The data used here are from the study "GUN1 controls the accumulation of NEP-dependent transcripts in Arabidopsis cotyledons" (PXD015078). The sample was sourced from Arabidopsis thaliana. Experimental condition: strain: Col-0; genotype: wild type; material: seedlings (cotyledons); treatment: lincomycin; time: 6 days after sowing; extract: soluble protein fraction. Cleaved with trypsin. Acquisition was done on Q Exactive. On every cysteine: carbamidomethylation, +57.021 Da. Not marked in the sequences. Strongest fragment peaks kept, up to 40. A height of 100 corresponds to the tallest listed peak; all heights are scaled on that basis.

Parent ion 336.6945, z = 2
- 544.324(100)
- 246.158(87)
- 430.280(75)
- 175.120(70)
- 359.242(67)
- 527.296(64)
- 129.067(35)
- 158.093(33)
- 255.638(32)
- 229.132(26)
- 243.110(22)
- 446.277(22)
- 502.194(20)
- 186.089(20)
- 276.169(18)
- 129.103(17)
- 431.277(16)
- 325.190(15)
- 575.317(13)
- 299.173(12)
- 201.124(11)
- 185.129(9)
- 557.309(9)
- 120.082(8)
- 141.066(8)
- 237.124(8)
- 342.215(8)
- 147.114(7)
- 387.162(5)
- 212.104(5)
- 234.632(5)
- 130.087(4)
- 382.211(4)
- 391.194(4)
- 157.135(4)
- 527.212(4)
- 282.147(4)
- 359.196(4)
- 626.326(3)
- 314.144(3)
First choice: GANALAR
Confidence in the match: 99%
Also possible: n/a
Modifications: none; Chemical formula: C27H49N11O9; Monoisotopic mass: 671.3715 Da; Error: +4.4 ppm; Explained intensity: 72%; Bond coverage: 5 of 6; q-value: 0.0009; Order not shown by the fragments: G1-A2
Ion assignments: {"175.12": "y1 +R", "246.16": "y2 +A", "359.24": "y3 +L", "430.28": "y4 +A", "544.32": "y5 +N", "129.07": "b2 +GA", "243.11": "b3 +N", "314.14": "b4 +A", "158.09": "y1-NH3", "229.13": "y2-NH3", "342.22": "y3-NH3", "527.30": "y5-NH3", "157.14": "int. AL-CO", "185.13": "int. AL", "186.09": "int. AN", "299.17": "int. NAL"}